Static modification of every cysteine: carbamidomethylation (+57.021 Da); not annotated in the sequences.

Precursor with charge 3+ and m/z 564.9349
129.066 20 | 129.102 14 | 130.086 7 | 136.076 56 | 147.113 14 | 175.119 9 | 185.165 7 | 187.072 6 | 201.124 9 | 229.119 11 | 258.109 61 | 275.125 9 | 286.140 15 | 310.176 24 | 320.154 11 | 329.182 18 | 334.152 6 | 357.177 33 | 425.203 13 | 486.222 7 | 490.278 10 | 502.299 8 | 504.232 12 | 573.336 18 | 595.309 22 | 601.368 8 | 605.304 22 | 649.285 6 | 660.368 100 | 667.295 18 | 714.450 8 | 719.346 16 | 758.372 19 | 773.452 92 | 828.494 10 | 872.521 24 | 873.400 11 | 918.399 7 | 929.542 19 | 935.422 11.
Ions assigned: 129.10: y(1)-H2O, 130.09: y(1)-NH3, 136.08: imm Y, 147.11: y(1), 286.14: internal GID, 310.18: y(2), 425.20: y(3), 490.28: b(4), 595.31: y(5), 605.30: b(5), 719.35: b(6), 758.37: y(6), 873.40: y(7), 918.40: b(8)-NH3, 935.42: b(8)
Top candidate: RIGYDNTDYGIDYK (99%)
Theoretical neutral mass: 1691.7791 Da
Matched intensity: 33%
Bond coverage: 9 of 13
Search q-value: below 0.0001
Protein match: S-adenosylmethionine synthase (metK, Q0KF39)
Organism: Cupriavidus necator
Measured neutral mass: 1691.783 Da
Residues the ladder does not order: R1-Y4, G10-I11
Looks chimeric with: AGEVISAEVVR (2+, m/z 565.31): 129.07: b(2), 175.12: y(1), 258.11: b(3), 357.18: b(4), 502.30: y(4), 573.34: y(5), 660.37: y(6), 773.45: y(7), 872.52: y(8)

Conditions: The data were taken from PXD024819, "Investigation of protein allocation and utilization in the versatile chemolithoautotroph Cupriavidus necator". The biological source of the sample is Cupriavidus necator H16. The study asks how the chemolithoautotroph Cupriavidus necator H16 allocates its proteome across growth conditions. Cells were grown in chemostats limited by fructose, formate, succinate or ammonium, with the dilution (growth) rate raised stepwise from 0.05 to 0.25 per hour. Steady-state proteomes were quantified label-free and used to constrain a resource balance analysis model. Conditions of this sample: strain: H16 (DSM 428); genome: GCA_000009285.2; material: whole cells; setting: chemostat steady state; medium: minimal medium, ammonium limitation (fructose carbon source); dilution rate: 0.25 per hour. The digestion used trypsin. Instrument: Q Exactive HF, HCD.